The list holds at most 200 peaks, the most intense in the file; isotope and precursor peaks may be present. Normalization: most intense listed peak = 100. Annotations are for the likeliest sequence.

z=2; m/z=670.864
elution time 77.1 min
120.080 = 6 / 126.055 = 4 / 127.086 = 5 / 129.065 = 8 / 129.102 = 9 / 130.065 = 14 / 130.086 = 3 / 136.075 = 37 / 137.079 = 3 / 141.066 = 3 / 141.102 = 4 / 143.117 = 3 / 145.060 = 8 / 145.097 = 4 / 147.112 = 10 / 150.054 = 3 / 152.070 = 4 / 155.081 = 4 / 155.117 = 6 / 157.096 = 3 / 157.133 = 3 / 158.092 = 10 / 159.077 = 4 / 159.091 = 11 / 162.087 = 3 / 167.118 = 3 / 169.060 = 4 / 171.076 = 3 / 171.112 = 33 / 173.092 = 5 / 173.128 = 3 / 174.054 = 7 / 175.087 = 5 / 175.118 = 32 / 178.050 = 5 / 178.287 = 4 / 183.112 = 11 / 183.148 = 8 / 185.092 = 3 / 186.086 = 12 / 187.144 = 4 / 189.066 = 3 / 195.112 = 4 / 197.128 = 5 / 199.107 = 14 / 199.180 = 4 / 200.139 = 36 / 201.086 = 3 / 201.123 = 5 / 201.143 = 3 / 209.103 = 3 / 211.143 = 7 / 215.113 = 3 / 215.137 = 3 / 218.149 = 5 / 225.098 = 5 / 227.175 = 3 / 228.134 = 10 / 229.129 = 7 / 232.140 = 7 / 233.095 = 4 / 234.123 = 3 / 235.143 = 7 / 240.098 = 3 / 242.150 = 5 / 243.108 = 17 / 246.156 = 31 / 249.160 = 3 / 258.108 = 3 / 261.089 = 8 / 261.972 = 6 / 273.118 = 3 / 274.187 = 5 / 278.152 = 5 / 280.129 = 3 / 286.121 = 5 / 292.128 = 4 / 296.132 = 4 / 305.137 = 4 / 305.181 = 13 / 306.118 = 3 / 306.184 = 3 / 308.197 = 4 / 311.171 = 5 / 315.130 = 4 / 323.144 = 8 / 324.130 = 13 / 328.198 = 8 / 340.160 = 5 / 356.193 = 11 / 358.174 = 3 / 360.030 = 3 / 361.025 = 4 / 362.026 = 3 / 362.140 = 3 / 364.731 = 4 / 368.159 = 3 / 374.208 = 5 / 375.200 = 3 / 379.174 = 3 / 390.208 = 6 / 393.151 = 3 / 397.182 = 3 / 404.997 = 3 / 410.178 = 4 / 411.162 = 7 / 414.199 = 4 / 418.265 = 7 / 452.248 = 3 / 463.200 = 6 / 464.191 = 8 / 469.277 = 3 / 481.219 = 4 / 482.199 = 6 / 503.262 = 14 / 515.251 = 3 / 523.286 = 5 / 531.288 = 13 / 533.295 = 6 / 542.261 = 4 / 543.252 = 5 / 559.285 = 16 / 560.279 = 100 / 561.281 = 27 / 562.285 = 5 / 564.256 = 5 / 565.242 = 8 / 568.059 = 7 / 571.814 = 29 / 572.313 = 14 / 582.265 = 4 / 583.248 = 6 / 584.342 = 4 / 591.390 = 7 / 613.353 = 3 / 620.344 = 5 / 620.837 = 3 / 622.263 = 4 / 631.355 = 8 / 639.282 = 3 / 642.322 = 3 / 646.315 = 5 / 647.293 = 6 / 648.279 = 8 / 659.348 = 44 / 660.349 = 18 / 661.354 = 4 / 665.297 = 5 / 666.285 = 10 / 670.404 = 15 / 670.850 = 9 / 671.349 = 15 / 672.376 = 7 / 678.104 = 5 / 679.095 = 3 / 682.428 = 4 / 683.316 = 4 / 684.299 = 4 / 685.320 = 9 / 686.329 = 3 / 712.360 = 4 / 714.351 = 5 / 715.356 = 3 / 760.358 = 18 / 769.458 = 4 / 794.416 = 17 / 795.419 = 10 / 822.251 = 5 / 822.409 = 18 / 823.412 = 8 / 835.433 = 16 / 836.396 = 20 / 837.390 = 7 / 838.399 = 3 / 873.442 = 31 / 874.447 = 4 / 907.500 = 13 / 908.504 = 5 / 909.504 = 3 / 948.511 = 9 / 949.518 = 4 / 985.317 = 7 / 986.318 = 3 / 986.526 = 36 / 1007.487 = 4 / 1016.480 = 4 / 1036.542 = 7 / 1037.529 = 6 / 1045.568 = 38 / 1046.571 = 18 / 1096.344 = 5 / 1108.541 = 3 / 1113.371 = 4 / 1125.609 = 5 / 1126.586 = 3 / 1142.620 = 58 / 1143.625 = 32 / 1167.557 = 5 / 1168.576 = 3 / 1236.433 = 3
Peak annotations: y10 = 1142.620, y9 = 1045.568, Y immonium = 136.075, a2 = 171.112, y1 = 175.118, y10 isotope = 1143.625, y10^2+ = 571.814, y9 isotope = 1046.571, y5 = 559.285, y7 = 835.433, b2 = 199.107, y10^2+ isotope = 572.313, y1-17 = 158.092, y8 = 948.511, y2 = 232.140, y9^2+ = 523.286, b3-18 = 278.152, int(PLY) = 374.208, y11^2+ = 620.344, y5-17 = 542.261, y8 isotope = 949.518, int(PPLYL) = 584.342, int(PPL) = 308.197, y2-17 = 215.113, Y immonium isotope = 137.079, b4-18 = 375.200
Likeliest peptide: TPPPLYLPTEGR
Estimated probability: 0.99
Modified residues: none; Chemical formula: C62H97N15O18; Cleavages seen: 8 of 11; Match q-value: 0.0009; Source protein: Myocyte-specific enhancer factor 2B (MEF2B, Q02080); Position in protein: 196-207

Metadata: Derived from Homo sapiens. Sample conditions: strain: OSU-CLL; material: cells; treatment: alkyne-tagged analog 19; time: 2 h; extract: click-chemistry biotin azide streptavidin pull-down, tryptic digest. The proteins had been digested by trypsin. MS/MS on Orbitrap Fusion Lumos, fragmentation by HCD.